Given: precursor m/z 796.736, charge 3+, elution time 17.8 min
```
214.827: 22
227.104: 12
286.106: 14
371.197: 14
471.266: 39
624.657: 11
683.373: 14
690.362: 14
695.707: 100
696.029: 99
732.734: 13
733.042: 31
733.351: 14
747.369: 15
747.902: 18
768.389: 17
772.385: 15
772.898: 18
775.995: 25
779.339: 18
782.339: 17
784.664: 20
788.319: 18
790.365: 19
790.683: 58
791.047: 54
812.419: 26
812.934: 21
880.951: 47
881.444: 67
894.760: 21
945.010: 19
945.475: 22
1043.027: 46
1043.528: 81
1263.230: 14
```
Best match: SSEPVQHEESIRKPSPEPRAQ, probability 0.90
Modified residues: none
Explained intensity: 21%
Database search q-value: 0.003
Measured neutral mass: 2387.186 Da
Order taken from the database: S1-Q6, S10-K13, P14-E17, P18-Q21
Matched peaks:
471.266	y(4)
881.444	y(8)
683.373	y(12)^2+
747.902	y(13)^2+ +E
812.419	y(14)^2+ +E
880.951	y(15)^2+ +H
286.106	b(3)-H2O

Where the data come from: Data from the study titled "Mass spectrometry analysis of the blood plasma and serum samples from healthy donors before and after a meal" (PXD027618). Organism of origin: Homo sapiens. Sample details: material: blood serum; clinical group: healthy; extract: endogenous peptides (below 10 kDa ultrafiltrate, C18 desalted). Digestion enzyme: none used. Spectrometer: Q Exactive HF.